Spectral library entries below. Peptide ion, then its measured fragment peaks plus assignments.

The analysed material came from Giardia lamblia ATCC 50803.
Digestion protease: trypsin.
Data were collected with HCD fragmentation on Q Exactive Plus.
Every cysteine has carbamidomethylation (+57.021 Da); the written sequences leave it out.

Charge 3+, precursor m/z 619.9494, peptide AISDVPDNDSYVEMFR
129.102 16
133.086 8
136.076 82 imm(Y)
147.113 13
157.134 100 a2+
175.119 32 y1+
185.093 12 PD-CO internal
185.128 41 b2+
185.164 10
187.144 8
199.180 11
201.123 83 IS internal
203.066 9 SD internal
213.087 20 PD internal
213.160 13
215.139 8
223.108 8
227.175 7
229.118 30 VE internal
233.165 7
235.144 9
243.133 11
244.165 11 a3+
272.160 17 b3+
302.134 13 SDV internal
305.161 9 y2-NH3+
316.149 8 ISD internal
322.187 13 y2+
327.129 16 PDN internal
330.183 8
341.218 18
358.161 13
373.172 27
385.245 7
387.186 21 b4+
409.230 8
429.198 8
442.157 51 PDND internal
450.220 16
453.228 44 y3+
458.262 10 a5+
486.256 18 b5+
511.179 13
529.190 17 PDNDS internal
549.289 9
564.260 8 y4-H2O+
582.271 90 y4+
677.365 17
677.788 8 y11-H2O++
678.270 7
681.339 91 y5+
686.795 31 y11++
696.356 21
778.410 17
809.444 12
844.401 43 y6+
880.476 14
891.503 8
931.435 29 y7+
1009.522 17
1046.462 10 y8+
1160.505 11 y9+
1275.531 15 y10+
1372.584 13 y11+
Chance of being right: 0.99

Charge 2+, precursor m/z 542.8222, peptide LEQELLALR
84.045 7 imm(E-H2O)
84.081 5
86.097 100 imm(L/I)
101.071 13 imm(Q)
102.055 7 imm(E)
110.072 5
117.066 5
120.081 13
129.066 2
129.102 9
136.076 9
143.118 2
144.077 3
147.113 6
157.133 4 LA-CO internal
175.119 13 y1+
185.129 5 LA internal
185.165 8
186.123 4
197.128 4
199.181 11 LL-CO internal
201.123 5
212.139 2
213.160 3
214.118 2
215.139 29 a2+
227.175 5 LL internal
229.118 2
230.150 19
233.165 2
240.097 5
241.082 2
243.133 14 b2+
258.105 5
258.145 2
272.172 2
279.133 3
288.203 5 y2+
294.181 3
304.161 3
342.206 2
354.166 3 b3-NH3+
359.240 14 y3+
369.140 3
371.192 4 b3+
385.254 3
412.753 14 y7-H2O++
421.254 3
472.325 15 y4+
508.773 2
558.309 3
585.409 12 y5+
594.306 2
652.013 5
652.347 5
652.678 3
714.451 16 y6+
742.414 3
825.483 6 y7-NH3+
829.441 18
842.510 26 y7+
858.442 3
953.536 2 y8-H2O+
971.551 5 y8+
Chance of being right: 0.99

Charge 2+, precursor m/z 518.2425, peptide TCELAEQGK
72.081 13
74.061 33 a1+
84.045 11 imm(E-H2O)
84.081 6 imm(K-NH3)
86.097 7 imm(L/I)
101.071 9 imm(Q)
102.055 11 imm(E)
119.082 100
129.065 1
129.102 8 y1-H2O+
130.086 2 y1-NH3+
133.043 5 imm(C(cam))
143.081 1
145.097 11
147.113 6 y1+
153.066 4
171.076 14
171.150 2
175.071 2
185.128 1 LA internal
186.123 2 y2-H2O+
199.071 6
201.087 6 AE internal
204.134 19 y2+
210.021 2
216.080 2
218.059 2
227.049 19
234.091 21 a2+
240.097 4 EQ-H2O internal
245.059 2
256.128 2
258.108 4 EQ internal
262.085 52 b2+
282.108 2
290.080 15 CE internal
296.161 2
300.119 16
314.180 10 y3-H2O+
315.131 2 EQG internal
315.165 16 y3-NH3+
332.192 20 y3+
386.166 1 AEQG internal
391.128 24 b3+
403.164 6 CEL internal
425.202 2
426.198 4
443.223 12 y4-H2O+
449.709 1
458.712 7 y8-H2O++
459.208 5 y8-NH3++
461.236 17 y4+
467.719 13 y8++
487.715 4
504.208 2 b4+
532.272 44 y5+
571.270 2
631.309 2
632.321 7
645.356 47 y6+
756.389 14 y7-H2O+
760.373 6
774.398 63 y7+
934.421 8 y8+
Chance of being right: 0.99